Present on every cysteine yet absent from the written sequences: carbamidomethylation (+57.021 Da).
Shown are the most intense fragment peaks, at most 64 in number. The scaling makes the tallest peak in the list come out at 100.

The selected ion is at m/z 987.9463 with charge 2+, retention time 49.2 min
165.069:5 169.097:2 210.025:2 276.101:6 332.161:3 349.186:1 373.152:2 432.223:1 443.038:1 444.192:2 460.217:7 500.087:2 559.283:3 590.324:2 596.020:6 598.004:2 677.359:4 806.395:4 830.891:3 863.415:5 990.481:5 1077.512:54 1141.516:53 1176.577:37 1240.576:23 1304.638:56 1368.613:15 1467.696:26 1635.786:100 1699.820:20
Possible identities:
1. M[+15.9949]QPAYQVSTM[+15.9949]ESSSGLAR (90%)
Calculated monoisotopic mass: 1973.8823 Da; Cleavages seen: 8 of 17; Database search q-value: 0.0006; Species: Chlamydomonas reinhardtii; Measured neutral mass: 1973.878 Da
Fragment matches: 1635.79 y16-CH4SO, 1304.64 y13-CH4SO, 1077.51 y11-CH4SO, 1141.52 y11, 1176.58 y12-CH4SO, 1467.70 y14-CH4SO, 1240.58 y12, 1699.82 y16, 460.22 QPAY internal, 276.10 b2, 990.48 y10-CH4SO, 677.36 y7, 806.40 y8, 559.28 PAYQV internal, 332.16 PAY internal, 444.19 b4, 590.32 y6, 373.15 b3

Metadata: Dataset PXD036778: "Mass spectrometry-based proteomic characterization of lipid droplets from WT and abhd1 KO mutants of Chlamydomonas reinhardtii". Sample organism: Chlamydomonas reinhardtii. Recorded for this sample: material: isolated lipid droplets; treatment: nitrogen starvation; genotype: abhd1-2 knockout. Digestion enzyme: trypsin. The peptides were measured on Q Exactive HF.